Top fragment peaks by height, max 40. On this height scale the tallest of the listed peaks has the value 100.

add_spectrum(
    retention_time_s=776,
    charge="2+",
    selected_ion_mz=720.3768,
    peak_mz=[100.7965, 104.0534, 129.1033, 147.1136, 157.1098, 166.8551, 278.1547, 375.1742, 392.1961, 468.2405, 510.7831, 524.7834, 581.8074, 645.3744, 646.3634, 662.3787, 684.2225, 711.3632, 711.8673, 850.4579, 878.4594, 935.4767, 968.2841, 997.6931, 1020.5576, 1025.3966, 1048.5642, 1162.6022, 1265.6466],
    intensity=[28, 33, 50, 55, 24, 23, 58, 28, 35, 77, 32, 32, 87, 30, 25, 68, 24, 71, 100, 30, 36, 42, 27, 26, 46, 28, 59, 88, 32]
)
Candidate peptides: {"RPSHAISEGLNMK": 0.99}
Chemical formula: C60H102N20O19S | Mass error: +2.8 ppm | Intensity explained: 79% | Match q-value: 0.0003 | Stretches of unproven order: R1-I6, S7-E8
Peak assignments:
mz,ion
104.05,imm(M)
129.10,y1-H2O
147.11,y1
278.15,y2
375.17,y3-NH3
392.20,y3
468.24,b9++
524.78,b10++
581.81,b11++
662.38,b6
711.36,prec-H2O++
711.87,prec-NH3++
850.46,a8
878.46,b8
935.48,b9
1020.56,a10
1048.56,b10
1162.60,b11
1265.65,y12-H2O

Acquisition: Taxonomy: Saccharomyces cerevisiae. Recorded for this sample: material: mitochondria; genotype: fmp40 deletion; method: Orbitrap Exploris 480, DDA positive mode. The protease here was trypsin. Fragmentation technique: HCD.